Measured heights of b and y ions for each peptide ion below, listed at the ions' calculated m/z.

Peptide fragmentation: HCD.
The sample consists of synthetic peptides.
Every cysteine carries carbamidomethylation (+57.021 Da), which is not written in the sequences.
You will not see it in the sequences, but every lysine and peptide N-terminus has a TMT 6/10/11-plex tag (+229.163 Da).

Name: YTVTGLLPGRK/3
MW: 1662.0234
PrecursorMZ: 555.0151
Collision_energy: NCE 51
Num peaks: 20
266.692 2 y2^2
343.729 6 y4^2
376.276 56 y1
393.234 67 b1
400.271 3 y5^2
494.281 100 b2
535.848 3 y8^2
589.398 3 y3
593.350 42 b3
635.906 3 y10^2
686.451 23 y4
694.397 42 b4
751.419 88 b5
799.535 6 y5
864.503 15 b6
969.641 11 y7
977.587 2 b7
1070.688 13 y8
1169.757 4 y9
1270.804 2 y10

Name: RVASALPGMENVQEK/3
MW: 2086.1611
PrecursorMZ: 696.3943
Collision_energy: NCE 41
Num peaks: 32
193.639 2 b1^2
278.692 2 b3^2
317.192 2 y3^2
322.208 11 b4^2
357.727 32 b5^2
376.276 100 y1
386.271 11 b1
414.269 41 b6^2
462.795 17 b7^2
485.340 2 b2
491.306 76 b8^2
505.318 75 y2
556.377 3 b3
556.826 19 b9^2
621.347 35 b10^2
630.826 2 y9^2
633.377 78 y3
643.409 15 b4
678.369 20 b11^2
714.446 67 b5
732.445 23 y4
827.530 67 b6
846.488 18 y5
924.583 2 b7
975.531 10 y6
981.604 40 b8
1106.571 3 y7
1112.645 7 b9
1163.593 4 y8
1241.687 10 b10
1260.646 4 y9
1355.730 8 b11

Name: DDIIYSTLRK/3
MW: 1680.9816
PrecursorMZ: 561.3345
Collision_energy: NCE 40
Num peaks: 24
266.692 3 y2^2
323.234 6 y3^2
345.197 18 b1
373.758 4 y4^2
376.276 46 y1
417.274 4 y5^2
460.224 100 b2
498.806 6 y6^2
532.377 2 y2
555.348 14 y7^2
573.308 83 b3
611.890 24 y8^2
645.461 1 y3
653.864 7 b9^2
669.403 17 y9^2
686.392 67 b4
746.509 2 y4
833.541 8 y5
849.456 14 b5
936.488 8 b6
996.604 15 y6
1037.535 3 b7
1109.688 8 y7
1150.619 3 b8

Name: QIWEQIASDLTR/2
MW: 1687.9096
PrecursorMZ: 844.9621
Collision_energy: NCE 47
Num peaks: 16
175.119 47 y1
276.167 9 y2
358.229 100 b1
389.251 47 y3
471.313 35 b2
504.278 3 y4
591.310 2 y5
657.392 13 b3
662.347 4 y6
775.431 3 y7
786.435 14 b4
903.489 3 y8
914.493 10 b5
1032.532 2 y9
1218.611 2 y10
1331.695 1 y11

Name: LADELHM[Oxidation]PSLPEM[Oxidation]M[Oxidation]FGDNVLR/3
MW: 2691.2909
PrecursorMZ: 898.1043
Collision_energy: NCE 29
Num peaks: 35
175.119 8 y1
288.203 3 y2
343.254 5 b1
387.271 2 y3
414.291 3 b2
454.756 100 b6^2
501.314 23 y4
528.273 74 b7^2
529.318 20 b3
557.755 1 y9^2
576.800 2 b8^2
616.341 2 y5
620.316 15 b9^2
658.361 43 b4
670.802 19 y11^2
673.363 9 y6
676.858 10 b10^2
727.344 3 y12^2
771.445 94 b5
789.905 2 b12^2
819.387 7 y14^2
820.431 10 y7
908.504 40 b6
936.941 1 b14^2
967.467 4 y8
1055.539 16 b7
1114.502 3 y9
1239.624 2 b9
1243.545 3 y10
1259.597 3 b20^2
1340.597 29 y11
1352.708 4 b10
1453.681 2 y12
1540.713 2 y13
1637.766 12 y14

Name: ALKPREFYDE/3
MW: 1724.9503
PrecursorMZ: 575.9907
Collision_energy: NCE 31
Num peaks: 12
148.060 45 y1
263.087 64 y2
301.207 18 b1
386.278 100 b3^2
414.291 9 b2
426.151 9 y3
512.855 9 b5^2
650.911 18 b7^2
713.382 27 y9^2
732.442 18 b8^2
789.956 36 b9^2
955.416 18 y7

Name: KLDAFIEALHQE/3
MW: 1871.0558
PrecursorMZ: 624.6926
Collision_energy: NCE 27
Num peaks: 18
148.060 8 y1
276.119 38 y2
294.218 2 b1^2
350.760 2 b2^2
408.273 56 b3^2
413.178 38 y3
443.792 8 b4^2
517.326 8 b5^2
526.262 4 y4
573.868 12 b6^2
597.299 6 y5
638.389 40 b7^2
673.908 100 b8^2
726.342 2 y6
730.450 88 b9^2
798.979 26 b10^2
1057.531 8 y9
1459.892 4 b9

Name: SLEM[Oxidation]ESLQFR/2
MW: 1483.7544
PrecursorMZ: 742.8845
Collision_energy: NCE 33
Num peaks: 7
175.119 100 y1
317.202 100 b1
430.286 50 b2
559.329 100 b3
650.362 75 y5
779.405 25 y6
835.407 25 b5

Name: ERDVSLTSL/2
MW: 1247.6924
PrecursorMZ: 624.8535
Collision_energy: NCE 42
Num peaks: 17
132.102 56 y1
219.134 98 y2
320.182 9 y3
359.213 16 b1
365.208 14 b4^2
408.724 100 b5^2
465.266 48 b6^2
515.314 17 b2
515.790 36 b7^2
559.306 25 b8^2
630.341 22 b3
729.409 8 b4
816.441 30 b5
890.494 5 y8
929.525 16 b6
1030.573 5 b7
1117.605 2 b8

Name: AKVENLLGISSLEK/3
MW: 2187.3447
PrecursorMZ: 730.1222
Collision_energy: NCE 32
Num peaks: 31
301.207 2 b1
309.705 2 y3^2
329.736 2 b2^2
376.276 21 y1
379.270 3 b3^2
443.792 13 b4^2
500.813 35 b5^2
505.318 30 y2
557.355 77 b6^2
613.897 82 b7^2
618.402 16 y3
642.408 100 b8^2
698.950 58 b9^2
705.434 32 y4
742.466 32 b10^2
785.982 11 b11^2
792.466 72 y5
842.524 6 b12^2
886.576 2 b4
905.551 11 y6
907.045 10 b13^2
944.580 4 y13^2
962.572 55 y7
1000.619 4 b5
1075.656 14 y8
1113.703 6 b6
1188.740 2 y9
1226.787 4 b7
1283.809 5 b8
1396.893 2 b9
1431.826 1 y11

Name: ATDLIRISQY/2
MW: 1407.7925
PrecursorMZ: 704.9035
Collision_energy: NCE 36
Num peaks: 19
182.081 10 y1
301.207 23 b1
310.140 4 y2
397.172 4 y3
402.255 10 b2
450.279 34 b6^2
506.821 4 b7^2
517.282 100 b3
550.337 10 b8^2
630.366 87 b4
666.357 9 y5
743.450 37 b5
779.441 8 y6
892.525 94 y7
899.551 2 b6
1007.552 16 y8
1012.635 2 b7
1099.667 2 b8
1108.600 36 y9